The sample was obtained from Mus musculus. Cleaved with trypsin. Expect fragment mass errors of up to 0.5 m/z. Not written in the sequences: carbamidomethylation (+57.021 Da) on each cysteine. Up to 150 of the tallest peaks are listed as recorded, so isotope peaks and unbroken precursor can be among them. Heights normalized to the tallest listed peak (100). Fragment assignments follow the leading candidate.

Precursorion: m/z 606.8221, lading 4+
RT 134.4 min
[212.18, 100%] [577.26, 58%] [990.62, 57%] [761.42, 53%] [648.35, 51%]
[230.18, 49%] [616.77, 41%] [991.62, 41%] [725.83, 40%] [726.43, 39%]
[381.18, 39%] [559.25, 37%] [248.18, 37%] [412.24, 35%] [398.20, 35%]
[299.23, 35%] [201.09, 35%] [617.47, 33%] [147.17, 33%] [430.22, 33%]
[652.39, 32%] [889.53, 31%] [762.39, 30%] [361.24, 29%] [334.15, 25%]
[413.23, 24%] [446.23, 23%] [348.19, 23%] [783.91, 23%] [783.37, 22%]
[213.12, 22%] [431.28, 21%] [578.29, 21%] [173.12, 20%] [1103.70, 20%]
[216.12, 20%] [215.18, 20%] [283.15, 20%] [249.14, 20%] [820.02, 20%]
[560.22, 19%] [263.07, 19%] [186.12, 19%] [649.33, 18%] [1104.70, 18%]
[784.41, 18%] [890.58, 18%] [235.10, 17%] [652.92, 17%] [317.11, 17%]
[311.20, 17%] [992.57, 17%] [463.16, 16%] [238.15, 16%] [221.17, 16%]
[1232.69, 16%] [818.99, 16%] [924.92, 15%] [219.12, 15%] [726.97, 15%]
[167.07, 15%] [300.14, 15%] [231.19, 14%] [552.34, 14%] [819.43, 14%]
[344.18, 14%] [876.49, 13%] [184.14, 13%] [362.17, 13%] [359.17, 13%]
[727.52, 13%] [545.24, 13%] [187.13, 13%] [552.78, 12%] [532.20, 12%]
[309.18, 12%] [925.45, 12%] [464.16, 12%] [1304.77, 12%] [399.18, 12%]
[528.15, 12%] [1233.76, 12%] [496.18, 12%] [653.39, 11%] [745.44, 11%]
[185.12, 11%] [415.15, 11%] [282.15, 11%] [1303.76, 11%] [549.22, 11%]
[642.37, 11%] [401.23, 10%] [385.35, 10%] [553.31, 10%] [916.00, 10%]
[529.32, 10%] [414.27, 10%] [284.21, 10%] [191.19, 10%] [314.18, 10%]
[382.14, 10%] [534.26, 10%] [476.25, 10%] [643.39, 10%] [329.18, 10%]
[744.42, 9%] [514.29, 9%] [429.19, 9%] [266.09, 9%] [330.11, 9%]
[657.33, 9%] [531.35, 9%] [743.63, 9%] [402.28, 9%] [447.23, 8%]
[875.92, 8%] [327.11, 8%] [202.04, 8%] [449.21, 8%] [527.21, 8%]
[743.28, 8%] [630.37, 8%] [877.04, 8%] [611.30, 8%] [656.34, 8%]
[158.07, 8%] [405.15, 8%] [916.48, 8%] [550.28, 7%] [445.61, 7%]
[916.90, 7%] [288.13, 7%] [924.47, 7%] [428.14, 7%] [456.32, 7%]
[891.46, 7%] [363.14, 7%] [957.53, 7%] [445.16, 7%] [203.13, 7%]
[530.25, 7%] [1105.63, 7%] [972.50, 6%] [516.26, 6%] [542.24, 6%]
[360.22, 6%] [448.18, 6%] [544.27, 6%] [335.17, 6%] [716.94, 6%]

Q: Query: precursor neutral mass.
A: First m/z − 1.00728, then × 4: 2423.259 Da.

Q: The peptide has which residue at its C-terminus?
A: Lysine, i.e. K.

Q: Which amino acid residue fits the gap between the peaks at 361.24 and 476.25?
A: The gap comes to 115.01. The residue that fits is aspartate (D), residue mass 115.03.

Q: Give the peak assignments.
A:
147.17 → y1
173.12 → a2
201.09 → b2
230.18 → y2-H2O
248.18 → y2
311.20 → b3-H2O
329.18 → b3
344.18 → y3-NH3
361.24 → y3
381.18 → y7++
430.22 → b4
476.25 → y4
559.25 → b5-H2O
577.26 → b5 or y5
616.77 → y11++ or y17+++
630.37 → y6-H2O
648.35 → y6
649.33 → y6 isotope
652.39 → y12++
656.34 → b6-H2O
657.33 → b6-NH3
716.94 → y13-H2O++
725.83 → y13++
744.42 → y7-NH3
761.42 → y7
762.39 → y7 isotope
783.37 → y14++
818.99 → y15++
875.92 → y16++
889.53 → y8
890.58 → y8 isotope
957.53 → b9-NH3
972.50 → y9-H2O
990.62 → y9
991.62 → y9 isotope
1103.70 → y10
1232.69 → y11
1233.76 → y11 isotope
1303.76 → y12

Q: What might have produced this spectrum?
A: LSQTFPNADFAEITKLATDLTK
Probability correct: 0.99

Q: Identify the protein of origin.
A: Albumin (Alb, P07724), residues 243 to 264.